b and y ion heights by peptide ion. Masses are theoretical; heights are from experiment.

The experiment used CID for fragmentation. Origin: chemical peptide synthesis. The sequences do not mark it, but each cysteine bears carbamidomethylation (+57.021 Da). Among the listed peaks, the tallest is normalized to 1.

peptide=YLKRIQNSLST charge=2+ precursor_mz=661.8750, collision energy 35
[207.098,0.03] [y2+]; [277.155,0.12] [b2+]; [401.750,0.09] [b6++]; [405.250,0.05] [b3+]; [407.214,0.02] [y4+];
[458.772,0.12] [b7++]; [459.754,0.05] [y8++]; [502.288,0.19] [b8++]; [521.257,0.09] [y5+]; [523.801,0.47] [y9++];
[558.830,1.00] [b9++]; [561.351,0.26] [b4+]; [580.343,0.16] [y10++]; [602.346,0.97] [b10++]; [649.315,0.09] [y6+];
[674.435,0.14] [b5+]; [762.399,0.03] [y7+]; [802.493,0.38] [b6+]; [916.536,0.19] [b7+]; [918.500,0.17] [y8+];
[1003.568,0.10] [b8+]; [1046.595,0.10] [y9+]; [1116.652,0.14] [b9+]

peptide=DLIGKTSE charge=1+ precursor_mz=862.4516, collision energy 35
[336.140,0.03] [y3+]; [342.202,0.19] [b3+]; [399.224,0.24] [b4+]; [464.235,0.15] [y4+]; [521.257,0.66] [y5+];
[527.319,0.35] [b5+]; [628.366,1.00] [b6+]; [634.341,0.32] [y6+]; [715.398,0.42] [b7+]; [747.425,0.53] [y7+]

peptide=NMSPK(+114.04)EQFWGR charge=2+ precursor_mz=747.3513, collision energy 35
[232.140,0.03] [y2+]; [246.091,0.05] [b2+]; [333.123,0.04] [b3+]; [418.220,0.08] [y3+]; [532.767,0.06] [y7++];
[565.288,0.08] [y4+]; [581.294,1.00] [y8++]; [624.810,0.82] [y9++]; [631.785,0.03] [b9++]; [672.313,0.04] [b5+];
[690.330,0.20] [y10++]; [693.347,0.09] [y5+]; [801.356,0.02] [b6+]; [822.389,0.08] [y6+]; [929.415,0.03] [b7+];
[1064.527,0.02] [y7+]; [1076.483,0.04] [b8+]; [1161.580,0.27] [y8+]; [1248.612,0.12] [y9+]; [1262.562,0.05] [b9+]

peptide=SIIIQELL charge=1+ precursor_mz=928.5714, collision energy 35
[314.207,0.02] [b3+]; [374.229,0.01] [y3+]; [427.292,0.08] [b4+]; [502.287,0.12] [y4+]; [555.350,0.07] [b5+];
[615.371,0.15] [y5+]; [684.393,0.59] [b6+]; [728.455,0.08] [y6+]; [797.477,1.00] [b7+]